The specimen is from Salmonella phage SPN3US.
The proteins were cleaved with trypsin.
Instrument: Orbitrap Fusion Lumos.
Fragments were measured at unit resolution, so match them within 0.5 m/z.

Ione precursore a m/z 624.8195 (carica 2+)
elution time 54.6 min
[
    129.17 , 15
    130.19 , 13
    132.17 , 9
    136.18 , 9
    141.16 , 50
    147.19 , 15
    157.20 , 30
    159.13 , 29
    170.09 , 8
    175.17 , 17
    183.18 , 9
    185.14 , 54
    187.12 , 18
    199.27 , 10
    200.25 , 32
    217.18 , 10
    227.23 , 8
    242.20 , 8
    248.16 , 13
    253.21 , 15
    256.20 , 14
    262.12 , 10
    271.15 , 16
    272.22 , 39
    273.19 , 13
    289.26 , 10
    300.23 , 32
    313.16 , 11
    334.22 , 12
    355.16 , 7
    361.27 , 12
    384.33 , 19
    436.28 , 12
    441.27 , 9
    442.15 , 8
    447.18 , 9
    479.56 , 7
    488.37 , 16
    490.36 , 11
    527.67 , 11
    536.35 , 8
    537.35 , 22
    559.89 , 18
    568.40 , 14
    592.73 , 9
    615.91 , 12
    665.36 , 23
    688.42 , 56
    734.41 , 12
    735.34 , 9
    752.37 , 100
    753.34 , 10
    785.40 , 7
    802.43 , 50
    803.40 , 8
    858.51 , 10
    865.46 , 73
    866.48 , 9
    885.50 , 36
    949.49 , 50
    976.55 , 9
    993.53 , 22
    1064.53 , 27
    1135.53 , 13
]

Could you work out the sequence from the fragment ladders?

The precursor, m/z 624.8195 with charge state 2+, has neutral mass 1247.624 Da.

The y ions, taken from the C-terminus, build up from water plus a proton (19.018):
y1 147.19: +128.17 = K/Q
y2 248.16: +100.97 = T
y3 361.27: +113.11 = L/I
y4 490.36: +129.09 = E
y6 688.42: +198.06 = a gap (could be P + T, or V + V, in either order)
y7 802.43: +114.01 = N
y8 949.49: +147.06 = maybe F, or M(+15.99)
y9 1135.53: +186.04 = W
Mass difference, last y ion to MH+: 113.10 = L/I

From a start of one proton (1.007), the b ions read from the N-terminal end:
b2 300.23: +299.22 = a gap (could be L/I + W, in either order)
b3 447.18: +146.95 = maybe F, or M(+15.99)

Partial sequence: LW{146.95}N{198.06}ELT(K/Q). Mass does not tell L from I, so L stands for either.

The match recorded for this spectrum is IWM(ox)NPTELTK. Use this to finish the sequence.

M(ox) accounts for the 146.95 gap (calc. 147.035).
PT accounts for the 198.06 gap (calc. 198.100).
The peptide's calculated mass is 1247.622 Da.

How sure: almost certain, 99%
Annotation: y1 at 147.19 | y2 at 248.16 | y3 at 361.27 | y4 at 490.36 | y6 at 688.42 | y7 at 802.43 | y8 at 949.49 | y9 at 1135.53 | y9++ at 568.40 | b2 at 300.23 | b3 at 447.18 | y1-H2O at 129.17 | y7-NH3 at 785.40 | a2 at 272.22 | prec-H2O++ at 615.91 | W immonium at 159.13 | y7 13C at 803.40